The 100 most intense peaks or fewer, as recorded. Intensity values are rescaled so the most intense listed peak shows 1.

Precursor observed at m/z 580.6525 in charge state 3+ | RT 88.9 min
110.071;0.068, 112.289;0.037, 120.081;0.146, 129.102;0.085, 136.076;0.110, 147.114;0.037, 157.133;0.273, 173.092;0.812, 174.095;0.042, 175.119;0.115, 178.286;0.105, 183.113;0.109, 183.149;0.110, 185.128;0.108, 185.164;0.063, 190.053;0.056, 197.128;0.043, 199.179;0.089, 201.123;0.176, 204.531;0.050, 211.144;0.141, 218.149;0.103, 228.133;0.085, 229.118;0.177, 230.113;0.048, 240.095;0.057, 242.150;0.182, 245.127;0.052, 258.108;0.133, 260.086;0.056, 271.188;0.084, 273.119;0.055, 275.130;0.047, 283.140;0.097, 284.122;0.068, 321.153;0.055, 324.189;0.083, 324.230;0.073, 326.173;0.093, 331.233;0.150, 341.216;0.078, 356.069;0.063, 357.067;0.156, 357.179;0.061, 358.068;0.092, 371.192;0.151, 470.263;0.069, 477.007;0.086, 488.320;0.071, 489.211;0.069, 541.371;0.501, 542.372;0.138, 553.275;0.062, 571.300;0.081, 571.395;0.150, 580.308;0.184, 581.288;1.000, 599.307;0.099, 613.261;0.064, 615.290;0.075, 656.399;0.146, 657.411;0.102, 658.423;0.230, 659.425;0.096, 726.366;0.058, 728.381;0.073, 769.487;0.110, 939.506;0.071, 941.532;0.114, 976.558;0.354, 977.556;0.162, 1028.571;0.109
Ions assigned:
147.114: y1
218.149: y2
331.233: y3
541.371: y5
271.188: y5++
656.399: y6
769.487: y7
941.532: y9
1028.571: y10
229.118: b2
470.263: b4
599.307: b5
129.102: y1-H2O
324.189: b3-H2O
201.123: a2
324.230: internal-PII
326.173: internal-LDP
371.192: internal-LQE
542.372: y5 13C
Peptide matches:
1. EVLQELSGDLDPIIAK, high
PTMs: none | Formula: C77H130N18O27 | Calculated mass: 1738.9353 Da

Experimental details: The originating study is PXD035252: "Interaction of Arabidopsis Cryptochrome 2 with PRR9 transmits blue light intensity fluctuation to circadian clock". Source organism: Arabidopsis thaliana. The study asks how blue light intensity reaches the Arabidopsis circadian clock, showing that CRY2 binds the clock protein PRR9 and limits its phosphorylation. Immunoprecipitation-mass spectrometry of PRR9-GFP from blue-light-exposed transgenic seedlings, in biological replicates, was used to map in vivo PRR9 phosphorylation sites. Sample details: genotype: PRR9:PRR9-GFP transgenic; material: seedlings; treatment: blue light 40 µmol m-2 s-1; time: 5 h blue light from ZT0 (ZT5); medium: MS medium with 3% sucrose; extract: GFP-Trap immunoprecipitation of PRR9-GFP, on-bead trypsin digest. The peptides come from proteins digested with trypsin. Run on Orbitrap Fusion Lumos, fragmented with HCD.